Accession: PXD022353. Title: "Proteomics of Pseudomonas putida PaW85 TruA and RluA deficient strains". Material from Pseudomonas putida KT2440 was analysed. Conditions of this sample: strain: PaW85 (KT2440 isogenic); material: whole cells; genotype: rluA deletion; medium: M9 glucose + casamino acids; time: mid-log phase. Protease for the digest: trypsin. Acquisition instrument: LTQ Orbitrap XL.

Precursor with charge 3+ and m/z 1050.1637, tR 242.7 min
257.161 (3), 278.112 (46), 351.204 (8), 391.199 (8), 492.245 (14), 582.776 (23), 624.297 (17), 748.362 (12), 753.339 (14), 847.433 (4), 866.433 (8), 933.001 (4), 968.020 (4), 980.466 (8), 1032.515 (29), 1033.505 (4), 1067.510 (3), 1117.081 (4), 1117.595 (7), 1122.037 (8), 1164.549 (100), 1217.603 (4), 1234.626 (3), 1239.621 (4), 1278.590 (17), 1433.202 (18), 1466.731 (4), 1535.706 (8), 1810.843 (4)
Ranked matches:
* YNITPEFFVQVGAFEQNPSNLETGN[+0.9840]GFK - high
Elemental formula: C144H206N34O46
Monoisotopic mass: 3147.4825 Da
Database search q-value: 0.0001
Measured neutral mass: 3147.469 Da
Order not shown by the fragments: Y1-N2, P5-Q10, G12-A13, E15-Q16, T23-N25, G26-K28
Ion assignments: 351.204 is y3 +GFK; 624.297 is y6 +TGN[+0.9840]; 753.339 is y7 +E; 866.433 is y8 +L; 980.466 is y9 +N; 1067.510 is y10 +S; 1164.549 is y11 +P; 582.776 is y11^2; 1278.590 is y12 +N; 1535.706 is y14 +EQ; 1810.843 is y17 +GAF; 278.112 is b2 +YN; 391.199 is b3 +I; 492.245 is b4 +T; 1239.621 is b10; 1466.731 is b13 +VGA; 748.362 is internal PEFFVQ